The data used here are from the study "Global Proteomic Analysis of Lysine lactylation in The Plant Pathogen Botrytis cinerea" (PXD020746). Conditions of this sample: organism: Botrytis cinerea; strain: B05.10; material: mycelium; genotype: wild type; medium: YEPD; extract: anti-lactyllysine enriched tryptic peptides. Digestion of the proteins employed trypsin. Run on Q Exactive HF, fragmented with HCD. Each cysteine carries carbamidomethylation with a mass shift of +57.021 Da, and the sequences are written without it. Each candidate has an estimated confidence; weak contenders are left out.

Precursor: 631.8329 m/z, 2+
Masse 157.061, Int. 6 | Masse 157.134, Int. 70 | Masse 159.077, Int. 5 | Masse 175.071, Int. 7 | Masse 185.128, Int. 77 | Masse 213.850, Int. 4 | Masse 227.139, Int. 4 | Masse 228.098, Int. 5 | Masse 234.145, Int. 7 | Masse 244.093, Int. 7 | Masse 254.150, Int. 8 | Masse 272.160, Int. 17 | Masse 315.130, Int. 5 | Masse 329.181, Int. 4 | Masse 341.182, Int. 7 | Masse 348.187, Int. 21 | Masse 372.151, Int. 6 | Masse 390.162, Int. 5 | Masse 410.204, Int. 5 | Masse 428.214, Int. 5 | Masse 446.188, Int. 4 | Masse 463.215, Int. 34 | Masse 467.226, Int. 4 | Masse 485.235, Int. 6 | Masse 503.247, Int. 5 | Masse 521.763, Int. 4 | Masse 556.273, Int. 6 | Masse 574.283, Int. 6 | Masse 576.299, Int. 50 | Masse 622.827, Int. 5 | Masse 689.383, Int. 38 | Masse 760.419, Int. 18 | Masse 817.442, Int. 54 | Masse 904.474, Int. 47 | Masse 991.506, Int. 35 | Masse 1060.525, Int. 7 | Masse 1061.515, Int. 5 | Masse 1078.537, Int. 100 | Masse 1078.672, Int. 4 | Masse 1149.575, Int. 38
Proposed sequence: IASSSGAIIDNSK [99%]
Precursor mass error: -0.1 ppm
Bond coverage: 11 of 12
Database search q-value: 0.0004
Precursor neutral mass: 1261.651 Da
Residues whose order the peaks leave open: S12-K13
Peak labels: 157.061 -> int(SS-H2O), 157.134 -> a2, 159.077 -> int(AS), 175.071 -> int(SS), 185.128 -> b2, 234.145 -> y2, 254.150 -> b3-H2O, 272.160 -> b3, 329.181 -> int(SGAI), 341.182 -> b4-H2O, 348.187 -> y3, 428.214 -> b5-H2O, 446.188 -> y4-NH3, 463.215 -> y4, 485.235 -> b6-H2O, 503.247 -> b6, 556.273 -> b7-H2O, 574.283 -> b7, 576.299 -> y5, 622.827 -> parent-H2O^2, 689.383 -> y6, 760.419 -> y7, 817.442 -> y8, 904.474 -> y9, 991.506 -> y10, 1060.525 -> y11-H2O, 1061.515 -> y11-NH3, 1078.537 -> y11, 1149.575 -> y12